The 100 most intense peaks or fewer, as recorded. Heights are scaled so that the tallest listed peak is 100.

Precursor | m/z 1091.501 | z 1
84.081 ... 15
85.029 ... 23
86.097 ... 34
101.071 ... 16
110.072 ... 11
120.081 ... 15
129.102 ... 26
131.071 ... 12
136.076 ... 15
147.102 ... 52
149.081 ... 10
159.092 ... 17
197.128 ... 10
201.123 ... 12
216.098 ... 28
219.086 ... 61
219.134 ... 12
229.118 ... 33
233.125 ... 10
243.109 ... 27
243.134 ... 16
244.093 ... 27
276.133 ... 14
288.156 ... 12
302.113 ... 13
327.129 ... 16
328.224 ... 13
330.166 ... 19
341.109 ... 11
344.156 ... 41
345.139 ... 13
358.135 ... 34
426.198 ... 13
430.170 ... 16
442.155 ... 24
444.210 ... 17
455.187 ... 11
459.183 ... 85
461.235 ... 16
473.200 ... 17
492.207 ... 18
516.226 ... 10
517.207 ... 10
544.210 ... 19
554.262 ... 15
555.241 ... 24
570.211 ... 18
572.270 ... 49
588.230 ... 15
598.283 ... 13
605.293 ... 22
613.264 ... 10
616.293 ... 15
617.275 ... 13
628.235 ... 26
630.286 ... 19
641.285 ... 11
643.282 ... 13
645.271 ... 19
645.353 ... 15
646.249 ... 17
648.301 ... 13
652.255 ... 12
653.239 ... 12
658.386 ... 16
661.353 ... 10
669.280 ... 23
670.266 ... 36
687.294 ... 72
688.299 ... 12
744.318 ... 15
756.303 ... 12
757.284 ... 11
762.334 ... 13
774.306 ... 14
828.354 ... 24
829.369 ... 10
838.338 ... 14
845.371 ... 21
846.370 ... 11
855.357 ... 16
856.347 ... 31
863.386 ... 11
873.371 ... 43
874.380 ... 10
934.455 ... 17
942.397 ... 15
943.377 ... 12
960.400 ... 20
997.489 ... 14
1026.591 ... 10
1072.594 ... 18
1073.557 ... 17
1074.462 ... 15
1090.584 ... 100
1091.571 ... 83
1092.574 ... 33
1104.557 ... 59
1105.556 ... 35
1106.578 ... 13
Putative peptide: VETNQDWSL
Confidence: very strong, 99%
Modifications: none | Monoisotopic mass: 1090.4931 Da | Matched intensity: 42% | Bond coverage: 7 of 8 | Residues whose order the peaks leave open: V1-E2
Fragment annotation: 86.097 is imm(L/I), 101.071 is imm(Q), 159.092 is imm(W), 201.123 is a2, 219.134 is y2, 229.118 is b2, 327.129 is internal-ETN-18, 330.166 is b3, 344.156 is internal-TNQ, 345.139 is internal-ETN, 358.135 is internal-NQD, 426.198 is b4-18, 430.170 is internal-QDW, 444.210 is b4, 459.183 is internal-TNQD, 473.200 is internal-ETNQ, 517.207 is internal-QDWS, 554.262 is b5-18, 555.241 is b5-17, 572.270 is b5, 630.286 is y5-18, 648.301 is y5, 669.280 is b6-18, 670.266 is b6-17, 687.294 is b6, 688.299 is b6 M+1, 744.318 is y6-18, 762.334 is y6, 845.371 is y7-18, 846.370 is y7-18 M+1, 855.357 is b7-18, 856.347 is b7-17, 863.386 is y7, 873.371 is b7, 874.380 is b7 M+1, 942.397 is b8-18, 943.377 is b8-17, 960.400 is b8, 1074.462 is precursor-17

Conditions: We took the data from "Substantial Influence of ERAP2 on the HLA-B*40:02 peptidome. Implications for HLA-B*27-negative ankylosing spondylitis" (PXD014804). Taxonomy: Homo sapiens. The study asks how the aminopeptidase ERAP2 shapes the peptide repertoire presented by HLA-B*40:02, an MHC class I allele linked to ankylosing spondylitis. HLA-B*40:02-bound peptides from wild-type and CRISPR ERAP2-knockout C1R-B*40:02 transfectant cells were compared by label-free quantitative LC-MS/MS, with three independent preparations per cell line. Experimental condition: strain: HMy2.C1R transfected with HLA-B*40:02; material: B lymphoblastoid cells; extract: HLA class I-bound peptides (W6/32 immunoaffinity, acid elution). Protease digestion: not performed. Acquired on Q Exactive with HCD.